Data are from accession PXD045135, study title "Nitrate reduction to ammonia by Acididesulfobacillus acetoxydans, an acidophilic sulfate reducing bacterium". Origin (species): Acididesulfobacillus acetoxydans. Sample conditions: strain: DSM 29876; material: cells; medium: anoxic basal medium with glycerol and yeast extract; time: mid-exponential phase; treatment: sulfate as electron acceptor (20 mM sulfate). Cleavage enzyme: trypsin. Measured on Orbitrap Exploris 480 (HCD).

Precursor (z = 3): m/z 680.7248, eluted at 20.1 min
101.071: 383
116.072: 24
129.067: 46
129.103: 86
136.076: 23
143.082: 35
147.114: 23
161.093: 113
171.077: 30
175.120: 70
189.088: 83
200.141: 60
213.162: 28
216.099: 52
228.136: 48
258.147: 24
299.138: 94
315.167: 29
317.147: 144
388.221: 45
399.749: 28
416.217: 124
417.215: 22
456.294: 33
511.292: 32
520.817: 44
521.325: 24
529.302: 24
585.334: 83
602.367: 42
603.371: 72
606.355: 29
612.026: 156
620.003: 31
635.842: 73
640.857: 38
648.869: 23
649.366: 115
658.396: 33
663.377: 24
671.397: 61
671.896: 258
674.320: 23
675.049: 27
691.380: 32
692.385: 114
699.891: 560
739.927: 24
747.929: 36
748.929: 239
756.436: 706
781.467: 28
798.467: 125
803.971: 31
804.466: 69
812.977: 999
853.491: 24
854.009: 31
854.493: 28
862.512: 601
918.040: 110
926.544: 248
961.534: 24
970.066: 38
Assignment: TSQVLLTQEELPERIRK
Estimated confidence: almost certain
Close rivals: none close
Modified residues: none | Formula: C88H154N26O29 | Theoretical neutral mass: 2039.1375 Da | Precursor error: +7.4 ppm | Matched intensity: 77% | Cleavages seen: 12 of 16 | From protein: Cystathionine beta-lyase protein involved in aluminum resistance (DEACI_2612, A0A8S0WZG9) | Organism: Acididesulfobacillus acetoxydans | Precursor neutral mass: 2039.153 Da
Marked peaks: 812.98 (y_13++); 756.44 (y_12++); 862.51 (y_14++); 699.89 (y_11++); 101.07 (imm. Q); 926.54 (y_15++); 317.15 (b_3); 416.22 (b_4); 649.37 (y_10++); 161.09 (a_2); 918.04 (y_15-NH3++); 299.14 (b_3-H2O); 129.10 (y_1-H2O); 189.09 (b_2); 585.33 (y_9++); 804.47 (y_13-NH3++); 200.14 (y_3-NH3++); 216.10 (int SQ); 228.14 (int QV); 388.22 (a_4); 520.82 (y_8++); 970.07 (y_16++); 640.86 (y_10-NH3++); 747.93 (y_12-NH3++); 456.29 (y_7++); 691.38 (y_11-NH3++); 511.29 (b_5-H2O); 854.01 (y_14-NH3++); 803.97 (y_13-H2O++); 171.08 (b_2-H2O); 315.17 (int SQV); 399.75 (y_6++); 781.47 (y_6-NH3); 213.16 (int VL); 675.05 (prec-NH3+++); 529.30 (b_5); 961.53 (y_16-NH3++); 853.49 (b_8-H2O); 147.11 (y_1)